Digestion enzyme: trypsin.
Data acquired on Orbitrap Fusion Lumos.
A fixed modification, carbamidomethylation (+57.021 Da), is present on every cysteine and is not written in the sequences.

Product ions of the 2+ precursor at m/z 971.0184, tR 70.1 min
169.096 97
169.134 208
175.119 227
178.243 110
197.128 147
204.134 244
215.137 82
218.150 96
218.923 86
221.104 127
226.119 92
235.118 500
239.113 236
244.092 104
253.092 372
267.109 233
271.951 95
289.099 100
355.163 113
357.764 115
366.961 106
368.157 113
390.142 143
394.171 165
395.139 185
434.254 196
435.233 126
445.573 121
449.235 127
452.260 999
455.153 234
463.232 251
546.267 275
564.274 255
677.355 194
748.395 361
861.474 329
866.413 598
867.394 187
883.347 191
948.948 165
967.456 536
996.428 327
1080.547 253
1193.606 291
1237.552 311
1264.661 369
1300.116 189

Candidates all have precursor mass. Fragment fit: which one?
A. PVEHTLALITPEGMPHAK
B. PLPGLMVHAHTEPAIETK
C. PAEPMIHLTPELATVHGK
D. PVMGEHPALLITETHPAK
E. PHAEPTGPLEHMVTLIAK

The peptide is PVEHTLALITPEGMPHAK (A). Matching the b and y ions to the spectrum gives 12 for A, 0 for B, 2 for C, 3 for D and 2 for E.

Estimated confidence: very high, 99%
What each peak is: {"169.134": "a2", "197.128": "b2", "215.137": "int TL", "218.150": "y2", "221.104": "int HT-H2O", "235.118": "int PH", "239.113": "int HT", "267.109": "int EH", "368.157": "int EHT", "435.233": "y4-NH3", "452.260": "y4", "463.232": "b4", "546.267": "b5-H2O", "564.274": "b5", "677.355": "b6", "748.395": "b7", "861.474": "b8", "866.413": "y8", "967.456": "y9", "1080.547": "y10", "1193.606": "y11", "1264.661": "y12"}